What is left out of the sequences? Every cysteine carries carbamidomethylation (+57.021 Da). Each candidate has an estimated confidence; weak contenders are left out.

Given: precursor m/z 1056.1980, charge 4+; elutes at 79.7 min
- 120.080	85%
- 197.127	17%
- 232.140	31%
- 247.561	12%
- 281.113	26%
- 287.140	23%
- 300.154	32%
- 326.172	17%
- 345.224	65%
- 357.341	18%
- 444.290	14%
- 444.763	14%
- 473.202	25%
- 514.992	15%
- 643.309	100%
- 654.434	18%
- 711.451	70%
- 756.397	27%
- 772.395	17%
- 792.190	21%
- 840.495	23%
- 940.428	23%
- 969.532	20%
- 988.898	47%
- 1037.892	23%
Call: MLADLGLIGT(+79.97)IGEDDEVPVEPES(+79.97)DS(+79.97)GDEEEEGPIVLGR (40%)
Explained peaks: 232.14 is y2, 345.22 is y3, 444.29 is y4, 654.43 is y6, 711.45 is y7, 840.50 is y8, 969.53 is y9, 1037.89 is y18^2, 988.90 is y18-H3PO4^2, 300.15 is internal LAD, 326.17 is internal EVP

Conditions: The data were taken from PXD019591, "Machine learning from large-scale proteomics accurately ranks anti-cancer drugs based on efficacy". Species: Homo sapiens. Recorded for this sample: material: cancer cell line. Proteolysis: trypsin. Spectra were acquired on Q Exactive Plus.